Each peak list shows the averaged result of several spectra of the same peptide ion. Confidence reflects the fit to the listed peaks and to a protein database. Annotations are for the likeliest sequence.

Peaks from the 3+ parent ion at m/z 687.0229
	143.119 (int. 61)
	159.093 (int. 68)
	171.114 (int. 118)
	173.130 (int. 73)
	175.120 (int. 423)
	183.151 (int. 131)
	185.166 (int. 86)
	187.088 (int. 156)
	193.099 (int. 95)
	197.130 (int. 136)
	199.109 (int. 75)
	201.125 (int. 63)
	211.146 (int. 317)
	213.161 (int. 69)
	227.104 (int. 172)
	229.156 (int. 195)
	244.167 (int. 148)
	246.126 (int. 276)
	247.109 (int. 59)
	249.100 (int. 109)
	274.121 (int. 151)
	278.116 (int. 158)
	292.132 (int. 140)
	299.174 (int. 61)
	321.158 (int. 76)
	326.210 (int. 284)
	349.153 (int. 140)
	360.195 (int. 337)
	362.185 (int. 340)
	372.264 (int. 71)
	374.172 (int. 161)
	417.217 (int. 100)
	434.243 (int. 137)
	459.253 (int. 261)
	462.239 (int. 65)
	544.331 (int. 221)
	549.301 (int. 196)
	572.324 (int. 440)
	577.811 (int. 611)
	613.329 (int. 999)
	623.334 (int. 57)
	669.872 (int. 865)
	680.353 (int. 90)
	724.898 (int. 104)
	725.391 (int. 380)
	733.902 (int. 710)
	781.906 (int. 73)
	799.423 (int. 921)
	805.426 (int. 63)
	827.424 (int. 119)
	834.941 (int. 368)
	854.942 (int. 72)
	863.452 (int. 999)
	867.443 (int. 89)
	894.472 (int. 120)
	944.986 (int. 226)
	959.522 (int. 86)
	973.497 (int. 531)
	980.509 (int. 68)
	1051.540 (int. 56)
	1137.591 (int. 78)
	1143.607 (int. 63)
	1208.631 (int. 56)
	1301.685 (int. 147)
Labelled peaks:
  143.119 a2
  171.114 b2
  175.120 y1
  278.116 int. GYG
  292.132 int. YGA
  349.153 int. GYGA
  434.243 a5
  462.239 b5
  549.301 y10 2+
  577.811 y11 2+
  613.329 y12 2+
  623.334 y5-NH3
  669.872 y13 2+
  680.353 y6-NH3
  724.898 y14-H2O 2+
  725.391 y14-NH3 2+
  733.902 y14 2+
  799.423 y15 2+
  827.424 y7-NH3
  834.941 y16 2+
  854.942 y17-NH3 2+
  863.452 y17 2+
  944.986 y18 2+
  973.497 y19 2+
  1137.591 y11-NH3
  1208.631 y12-NH3
Peptide candidates:
  LGYGAMQLAGPGVFGPPRDR	very strong, 99%
Mods: none
Chemical formula: C92H143N27O25S
Monoisotopic mass: 2058.0469 Da
Intensity explained: 61%
Protein: Pyridoxine 4-dehydrogenase (pdxI, P25906)
Location: 16-35
Taxon: Escherichia coli

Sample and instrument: Material from Escherichia coli was analysed. Fragmentation was done with HCD.